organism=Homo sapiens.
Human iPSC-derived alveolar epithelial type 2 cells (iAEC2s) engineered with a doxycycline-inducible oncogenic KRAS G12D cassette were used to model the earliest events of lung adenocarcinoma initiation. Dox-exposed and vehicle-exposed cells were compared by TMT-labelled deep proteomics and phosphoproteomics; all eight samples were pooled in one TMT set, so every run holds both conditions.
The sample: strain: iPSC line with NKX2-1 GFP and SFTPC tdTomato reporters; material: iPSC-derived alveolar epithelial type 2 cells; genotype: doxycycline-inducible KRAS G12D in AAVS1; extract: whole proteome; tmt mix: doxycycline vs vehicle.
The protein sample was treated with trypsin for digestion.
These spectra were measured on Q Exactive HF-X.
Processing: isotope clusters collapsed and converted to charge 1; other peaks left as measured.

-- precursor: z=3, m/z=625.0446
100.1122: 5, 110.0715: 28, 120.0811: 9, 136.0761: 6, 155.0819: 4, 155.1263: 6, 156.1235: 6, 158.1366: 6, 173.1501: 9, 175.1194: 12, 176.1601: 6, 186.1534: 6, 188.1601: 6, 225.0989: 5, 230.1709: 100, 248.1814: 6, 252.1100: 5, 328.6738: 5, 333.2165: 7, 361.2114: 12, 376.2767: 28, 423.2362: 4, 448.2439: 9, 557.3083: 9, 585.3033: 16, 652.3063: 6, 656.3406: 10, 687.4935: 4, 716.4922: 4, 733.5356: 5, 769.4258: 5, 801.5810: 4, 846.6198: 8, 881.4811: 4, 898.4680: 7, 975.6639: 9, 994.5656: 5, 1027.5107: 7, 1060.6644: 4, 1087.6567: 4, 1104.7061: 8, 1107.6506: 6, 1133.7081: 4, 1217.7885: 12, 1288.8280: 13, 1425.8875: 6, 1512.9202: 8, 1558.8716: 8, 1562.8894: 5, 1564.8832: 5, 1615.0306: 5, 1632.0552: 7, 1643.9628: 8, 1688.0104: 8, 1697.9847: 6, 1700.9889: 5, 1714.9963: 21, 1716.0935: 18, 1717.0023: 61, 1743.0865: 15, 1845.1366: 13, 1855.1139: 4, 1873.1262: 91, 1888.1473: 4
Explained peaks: y1 (376.2767); y2 (733.5356); y3 (846.6198); y4 (975.6639); y5 (1104.7061); y6 (1217.7885); y7 (1288.8280); y8 (1425.8875); y9 (1512.9202); b1 (361.2114); b2 (448.2439); b3 (585.3033); b4 (656.3406); b4(2+) (328.6738); b5 (769.4258); b6 (898.4680); b7 (1027.5107); a1 (333.2165); a3 (557.3083); p (1873.1262); imm H (110.0715); intact tag (230.1709)
Ranking: {"[TMT6plex]-MSHALEEIK[TMT6plex]K[TMT6plex]": "99%"}
Mods: a TMT 6/10/11-plex tag on the N-terminus, a TMT 6/10/11-plex tag on K9 and a TMT 6/10/11-plex tag on K10
Molecular formula: C75[13C]12H148N17[15N]3O22S
Calculated monoisotopic mass: 1872.1111 Da
Error: +0.4 ppm
Matched intensity: 54%
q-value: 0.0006
Taxon: Homo sapiens
Order not fixed by the main ion series: none